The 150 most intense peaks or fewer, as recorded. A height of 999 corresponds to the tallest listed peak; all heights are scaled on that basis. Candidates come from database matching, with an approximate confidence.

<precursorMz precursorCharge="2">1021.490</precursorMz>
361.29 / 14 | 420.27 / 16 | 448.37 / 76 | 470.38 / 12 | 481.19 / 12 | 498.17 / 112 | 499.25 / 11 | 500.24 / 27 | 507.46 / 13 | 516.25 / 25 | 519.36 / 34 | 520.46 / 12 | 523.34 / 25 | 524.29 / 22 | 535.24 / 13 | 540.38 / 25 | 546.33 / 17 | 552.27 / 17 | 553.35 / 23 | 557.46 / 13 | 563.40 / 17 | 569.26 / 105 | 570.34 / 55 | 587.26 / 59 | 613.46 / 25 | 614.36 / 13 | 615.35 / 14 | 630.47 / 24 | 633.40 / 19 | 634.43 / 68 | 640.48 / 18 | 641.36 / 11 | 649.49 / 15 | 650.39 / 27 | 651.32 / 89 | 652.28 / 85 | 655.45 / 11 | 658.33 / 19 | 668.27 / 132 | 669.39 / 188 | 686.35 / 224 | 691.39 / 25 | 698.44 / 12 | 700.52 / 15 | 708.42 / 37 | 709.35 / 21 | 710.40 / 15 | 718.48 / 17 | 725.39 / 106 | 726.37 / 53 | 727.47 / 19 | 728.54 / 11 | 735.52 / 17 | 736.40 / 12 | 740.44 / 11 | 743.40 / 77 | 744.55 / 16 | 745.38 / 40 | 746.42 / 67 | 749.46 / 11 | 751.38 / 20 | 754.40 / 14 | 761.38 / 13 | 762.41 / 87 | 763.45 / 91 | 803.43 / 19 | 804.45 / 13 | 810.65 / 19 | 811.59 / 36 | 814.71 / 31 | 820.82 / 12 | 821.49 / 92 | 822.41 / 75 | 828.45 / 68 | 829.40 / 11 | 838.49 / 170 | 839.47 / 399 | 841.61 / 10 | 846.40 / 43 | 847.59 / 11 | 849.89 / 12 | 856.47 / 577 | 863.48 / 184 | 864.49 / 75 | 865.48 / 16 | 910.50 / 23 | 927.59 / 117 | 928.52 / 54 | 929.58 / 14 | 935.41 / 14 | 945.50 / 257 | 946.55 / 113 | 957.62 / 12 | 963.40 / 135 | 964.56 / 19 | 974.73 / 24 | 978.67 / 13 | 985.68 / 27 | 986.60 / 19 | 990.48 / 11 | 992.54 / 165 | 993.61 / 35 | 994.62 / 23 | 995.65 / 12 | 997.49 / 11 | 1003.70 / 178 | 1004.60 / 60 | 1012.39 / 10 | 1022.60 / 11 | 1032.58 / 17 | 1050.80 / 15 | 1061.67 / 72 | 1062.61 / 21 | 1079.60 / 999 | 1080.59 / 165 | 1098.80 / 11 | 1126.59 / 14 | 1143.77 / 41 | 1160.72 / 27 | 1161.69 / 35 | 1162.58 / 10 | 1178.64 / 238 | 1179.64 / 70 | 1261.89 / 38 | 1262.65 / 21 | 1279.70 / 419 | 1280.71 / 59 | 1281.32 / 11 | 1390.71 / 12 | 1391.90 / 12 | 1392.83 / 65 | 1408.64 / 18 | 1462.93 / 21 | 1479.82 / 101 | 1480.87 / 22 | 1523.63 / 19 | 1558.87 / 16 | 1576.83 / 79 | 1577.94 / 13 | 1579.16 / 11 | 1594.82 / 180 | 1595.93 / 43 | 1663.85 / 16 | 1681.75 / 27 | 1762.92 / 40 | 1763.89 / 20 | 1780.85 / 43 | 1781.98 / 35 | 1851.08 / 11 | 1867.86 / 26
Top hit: GYNIDSLTVSETQDASVSR (confidence 99%)
Mods: none
Formula: C84H136N24O35
Intensity explained: 42%
Bond coverage: 13 of 18
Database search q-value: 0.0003
Neutral mass: 2040.965 Da
Explained peaks: 519.36 [y5] | 634.43 [y6] | 762.41 [y7] | 863.48 [y8] | 992.54 [y9] | 1079.60 [y10] | 540.38 [y10²⁺] | 1178.64 [y11] | 1279.70 [y12] | 1392.83 [y13] | 1479.82 [y14] | 650.39 [b6] | 763.45 [b7] | 864.49 [b8] | 1179.64 [b11] | 1280.71 [b12] | 1681.75 [b16] | 1780.85 [b17] | 1867.86 [b18] | 1061.67 [y10-H2O] | 1160.72 [y11-H2O] | 746.42 [b7-NH3] | 945.50 [b9-H2O] | 1762.92 [b17-H2O] | 1594.82 [y15 or b15] | 520.46 [y5+i] | 865.48 [b8+i] | 993.61 [y9+i] | 1080.59 [y10+i] | 1480.87 [y14+i] | 1781.98 [b17+i]

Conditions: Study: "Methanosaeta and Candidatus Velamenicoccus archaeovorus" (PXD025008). Sample details: run type: fraction series; organism: Methanosaeta and Candidatus Velamenicoccus archaeovorus (enrichment culture); material: cells; medium: methanogenic medium with limonene as carbon source; fraction: gel slice 10. The peptides result from digestion with trypsin. Fragmentation by CID; spectra measured on LTQ Orbitrap Velos. The fragment scans are low resolution (about ±0.5 m/z).